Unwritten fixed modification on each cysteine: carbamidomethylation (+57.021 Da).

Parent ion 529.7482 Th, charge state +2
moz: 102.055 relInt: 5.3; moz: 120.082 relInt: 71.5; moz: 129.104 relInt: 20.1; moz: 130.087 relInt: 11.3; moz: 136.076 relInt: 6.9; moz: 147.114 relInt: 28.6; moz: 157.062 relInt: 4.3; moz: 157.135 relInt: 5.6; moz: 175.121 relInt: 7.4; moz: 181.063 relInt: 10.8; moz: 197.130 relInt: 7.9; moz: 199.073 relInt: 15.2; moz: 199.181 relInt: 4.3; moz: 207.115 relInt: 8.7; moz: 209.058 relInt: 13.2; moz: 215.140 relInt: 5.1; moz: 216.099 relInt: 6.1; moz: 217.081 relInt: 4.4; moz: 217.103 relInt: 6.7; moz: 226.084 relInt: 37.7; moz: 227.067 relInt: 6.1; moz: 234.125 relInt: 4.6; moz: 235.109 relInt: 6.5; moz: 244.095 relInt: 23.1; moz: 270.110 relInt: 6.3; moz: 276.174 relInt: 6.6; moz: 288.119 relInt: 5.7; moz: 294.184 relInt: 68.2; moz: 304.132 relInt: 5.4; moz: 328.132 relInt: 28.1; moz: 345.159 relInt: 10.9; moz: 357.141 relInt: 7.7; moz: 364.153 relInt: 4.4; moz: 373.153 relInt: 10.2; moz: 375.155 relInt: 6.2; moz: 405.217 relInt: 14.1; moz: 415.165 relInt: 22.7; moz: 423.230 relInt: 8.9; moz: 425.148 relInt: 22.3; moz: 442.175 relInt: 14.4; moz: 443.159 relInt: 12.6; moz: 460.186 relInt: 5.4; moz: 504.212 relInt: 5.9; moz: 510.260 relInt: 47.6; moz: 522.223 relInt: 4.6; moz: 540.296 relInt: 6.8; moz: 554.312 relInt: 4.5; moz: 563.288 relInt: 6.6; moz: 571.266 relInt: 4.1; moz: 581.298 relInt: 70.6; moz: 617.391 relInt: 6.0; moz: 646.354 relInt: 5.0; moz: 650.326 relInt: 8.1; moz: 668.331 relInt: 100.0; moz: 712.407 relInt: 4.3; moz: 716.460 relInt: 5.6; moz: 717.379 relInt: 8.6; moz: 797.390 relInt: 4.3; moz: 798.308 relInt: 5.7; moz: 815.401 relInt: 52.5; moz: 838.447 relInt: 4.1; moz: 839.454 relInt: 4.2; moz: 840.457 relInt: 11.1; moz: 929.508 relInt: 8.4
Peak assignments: 147.114 (y1 +K), 294.184 (y2 +F), 423.230 (y3 +E), 510.260 (y4 +S), 581.298 (y5 +A), 668.331 (y6 +S), 815.401 (y7 +F), 244.095 (b2 +EN), 129.104 (y1-H2O), 130.087 (y1-NH3), 276.174 (y2-H2O), 405.217 (y3-H2O), 563.288 (y5-H2O), 650.326 (y6-H2O), 797.390 (y7-H2O), 226.084 (b2-H2O), 227.067 (b2-NH3), 373.153 (b3-H2O), 460.186 (b4-H2O), 102.055 (a1), 216.099 (a2), 207.115 (int FS-CO), 235.109 (int FS), 270.110 (int ASE-H2O), 288.119 (int ASE), 364.153 (int SEF), 375.155 (int SASE), 120.082 (Imm-F)
Shortlist:
1. ENFSASEFK - firm
Modifications: none
Monoisotopic mass: 1057.4716 Da
Mass error: +9.6 ppm
Explained intensity: 68%
Cleavages seen: 7 of 8
Neutral mass: 1057.482 Da
Residues the ladder does not order: E1-N2

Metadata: Enzyme: trypsin. These are HCD spectra acquired on Orbitrap Fusion Lumos.